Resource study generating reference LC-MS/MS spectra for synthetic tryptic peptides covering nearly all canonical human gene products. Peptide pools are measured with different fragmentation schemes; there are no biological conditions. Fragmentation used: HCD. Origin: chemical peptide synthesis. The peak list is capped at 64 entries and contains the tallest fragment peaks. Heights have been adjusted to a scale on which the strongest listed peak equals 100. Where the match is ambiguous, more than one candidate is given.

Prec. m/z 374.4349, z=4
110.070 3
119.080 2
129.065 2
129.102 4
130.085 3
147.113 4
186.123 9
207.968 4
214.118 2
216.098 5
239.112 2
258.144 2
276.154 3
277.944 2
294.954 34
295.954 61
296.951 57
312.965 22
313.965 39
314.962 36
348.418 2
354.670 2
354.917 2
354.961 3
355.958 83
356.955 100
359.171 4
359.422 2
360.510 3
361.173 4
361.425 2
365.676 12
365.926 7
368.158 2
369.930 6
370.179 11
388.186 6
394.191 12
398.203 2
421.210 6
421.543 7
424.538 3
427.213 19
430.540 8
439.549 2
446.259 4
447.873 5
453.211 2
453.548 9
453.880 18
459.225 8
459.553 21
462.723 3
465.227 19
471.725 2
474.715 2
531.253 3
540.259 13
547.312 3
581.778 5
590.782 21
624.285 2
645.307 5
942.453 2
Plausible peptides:
#1 TNVTHEEHTAVEK - 99%
Mods: none
Formula: C62H99N19O24
Monoisotopic mass: 1493.7110 Da
Explained intensity: 20%
Cleavages seen: 9 of 12
Order taken from the database: E6-H8, A10-V11
Explained peaks:
ion	m/z
y1	147.113
y2	276.154
y4	446.259
y5	547.312
y8	942.453
y8++	471.725
y9++	540.259
y9+++	360.510
y10++	590.782
y10+++	394.191
y11+++	427.213
y12+++	465.227
b2	216.098
b8++	474.715
y1-H2O	129.102
y1-NH3	130.085
y2-H2O	258.144
y8-H2O++	462.723
y9-H2O++	531.253
y10-H2O++	581.778
b4-H2O	398.203
parent-H2O++++	369.930
parent-NH3++++	370.179
imm(H)	110.070